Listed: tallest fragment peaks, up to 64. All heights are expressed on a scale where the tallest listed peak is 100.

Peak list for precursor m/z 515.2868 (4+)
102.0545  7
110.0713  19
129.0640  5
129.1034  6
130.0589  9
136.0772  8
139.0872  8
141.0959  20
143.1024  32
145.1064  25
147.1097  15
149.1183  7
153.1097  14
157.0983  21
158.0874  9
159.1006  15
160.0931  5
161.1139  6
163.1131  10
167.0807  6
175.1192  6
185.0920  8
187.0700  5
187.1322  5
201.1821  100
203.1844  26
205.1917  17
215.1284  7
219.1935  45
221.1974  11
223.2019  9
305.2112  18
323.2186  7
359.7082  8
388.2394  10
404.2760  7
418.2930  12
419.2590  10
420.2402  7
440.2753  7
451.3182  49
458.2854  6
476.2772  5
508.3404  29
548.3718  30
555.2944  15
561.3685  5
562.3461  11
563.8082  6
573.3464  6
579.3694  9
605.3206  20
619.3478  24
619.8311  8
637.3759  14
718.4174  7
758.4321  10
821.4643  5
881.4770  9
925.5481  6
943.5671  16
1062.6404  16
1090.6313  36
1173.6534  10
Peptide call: [iTRAQ8plex]-LSNRPAFM[Oxidation]PSEGK[iTRAQ8plex] (65%) / [iTRAQ8plex]-ISNRPAFM[Oxidation]PSEGK[iTRAQ8plex] (35%)
The sequence fits with Ile and with Leu.
Neutral mass: 2057.118 Da
Peak labels (top candidate):
102.0545,Imm-E
305.2112,whole tag
388.2394,b4(2+)
418.2930,b1
451.3182,y1
508.3404,y2
619.3478,b8(2+)
637.3759,y3
758.4321,b4-17
821.4643,y5
925.5481,b6-18
943.5671,b6
1062.6404,a7
1090.6313,b7

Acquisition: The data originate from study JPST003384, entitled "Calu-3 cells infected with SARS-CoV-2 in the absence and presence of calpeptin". Organism: Homo sapiens. The sample was digested using trypsin. Spectra were acquired on TripleTOF 5600.